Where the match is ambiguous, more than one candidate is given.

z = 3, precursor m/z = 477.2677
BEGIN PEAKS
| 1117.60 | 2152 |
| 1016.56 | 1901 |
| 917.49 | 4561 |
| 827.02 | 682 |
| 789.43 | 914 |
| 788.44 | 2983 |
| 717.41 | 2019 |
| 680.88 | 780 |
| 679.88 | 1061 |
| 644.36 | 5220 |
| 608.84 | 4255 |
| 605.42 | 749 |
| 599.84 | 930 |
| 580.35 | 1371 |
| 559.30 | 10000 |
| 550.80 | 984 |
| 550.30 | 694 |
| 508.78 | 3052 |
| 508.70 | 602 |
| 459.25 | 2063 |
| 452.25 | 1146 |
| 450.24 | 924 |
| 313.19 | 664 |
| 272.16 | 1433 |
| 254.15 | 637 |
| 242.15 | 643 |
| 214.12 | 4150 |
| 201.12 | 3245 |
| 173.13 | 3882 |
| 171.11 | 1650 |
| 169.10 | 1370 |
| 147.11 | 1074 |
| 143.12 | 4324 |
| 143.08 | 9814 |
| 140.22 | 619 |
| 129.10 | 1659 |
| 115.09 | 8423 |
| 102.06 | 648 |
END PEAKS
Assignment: AAAVTVEAHKFSAK [confident]
Modified residues: none; Molecular formula: C64H104N18O19; Monoisotopic mass: 1428.7725 Da; Bond coverage: 11 of 13; Precursor neutral mass: 1428.781 Da; Peptide ends: one end was not made by the enzyme
Interpreted peaks:
y10++	559.30
b2	143.08
a2	115.09
y12++	644.36
y8	917.49
AV-CO internal	143.12
y11++	608.84
b3	214.12
y2-NH3	201.12
y9++	508.78
y7	788.44
y10	1117.60
y8++	459.25
y6	717.41
y9	1016.56
y1-H2O	129.10
AV internal	171.11
AVT internal	272.16
y5	580.35
y4	452.25
y1	147.11
y13++	679.88
y11-H2O++	599.84
y8-H2O++	450.24
y10-H2O++	550.30
b4	313.19
AAV internal	242.15
AVT-H2O internal	254.15

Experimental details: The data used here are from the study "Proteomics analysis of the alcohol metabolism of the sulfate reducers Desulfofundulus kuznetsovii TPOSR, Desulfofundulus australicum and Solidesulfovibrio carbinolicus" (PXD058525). Sample conditions: material: cells; genotype: wild type; treatment: electron donor: ethanol; dose: 20 mM; medium: sulfate basal medium with cobalt and vitamin B12; time: mid-exponential phase. The protein sample was treated with trypsin for digestion. Spectra were recorded on Orbitrap Exploris 480 using HCD fragmentation.